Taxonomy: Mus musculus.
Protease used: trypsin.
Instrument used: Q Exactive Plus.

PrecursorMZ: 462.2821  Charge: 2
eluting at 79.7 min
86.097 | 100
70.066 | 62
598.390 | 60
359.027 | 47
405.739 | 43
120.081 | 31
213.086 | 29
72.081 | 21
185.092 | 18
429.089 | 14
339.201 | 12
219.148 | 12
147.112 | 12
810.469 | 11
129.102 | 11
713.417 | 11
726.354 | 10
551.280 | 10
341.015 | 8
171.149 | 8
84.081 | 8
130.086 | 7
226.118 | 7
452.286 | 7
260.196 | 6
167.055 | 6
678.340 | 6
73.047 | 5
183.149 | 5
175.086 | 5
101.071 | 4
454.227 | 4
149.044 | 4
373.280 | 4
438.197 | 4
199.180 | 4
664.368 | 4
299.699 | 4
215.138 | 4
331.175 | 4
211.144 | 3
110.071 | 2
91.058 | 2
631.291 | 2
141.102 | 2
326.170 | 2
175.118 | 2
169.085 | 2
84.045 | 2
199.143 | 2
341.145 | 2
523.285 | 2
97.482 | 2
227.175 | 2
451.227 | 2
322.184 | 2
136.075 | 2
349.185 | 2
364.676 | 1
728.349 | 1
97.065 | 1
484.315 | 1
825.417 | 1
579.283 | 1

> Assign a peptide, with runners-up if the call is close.
LPDPQILK (near certain, 99%)

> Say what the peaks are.
| m/z | ion |
|---|---|
| 70.066 | immonium P |
| 84.045 | immonium Q-NH3 |
| 84.081 | immonium K-NH3 |
| 86.097 | immonium L/I |
| 101.071 | immonium Q |
| 129.102 | y1-H2O |
| 130.086 | y1-NH3 |
| 147.112 | y1 |
| 183.149 | a2 |
| 185.092 | int(PD-CO) |
| 199.180 | int(IL-CO) |
| 211.144 | b2 |
| 213.086 | int(PD) |
| 226.118 | int(PQ) |
| 227.175 | int(IL) |
| 260.196 | y2 |
| 299.699 | y5²⁺ |
| 326.170 | b3 |
| 339.201 | int(PQI) |
| 341.145 | int(DPQ) |
| 373.280 | y3 |
| 405.739 | y7²⁺ |
| 438.197 | int(PDPQ) |
| 452.286 | int(PQIL) |
| 454.227 | int(DPQI) |
| 484.315 | y4-NH3 |
| 523.285 | a5 |
| 551.280 | b5 |
| 598.390 | y5 |
| 664.368 | b6 |
| 713.417 | y6 |
| 810.469 | y7 |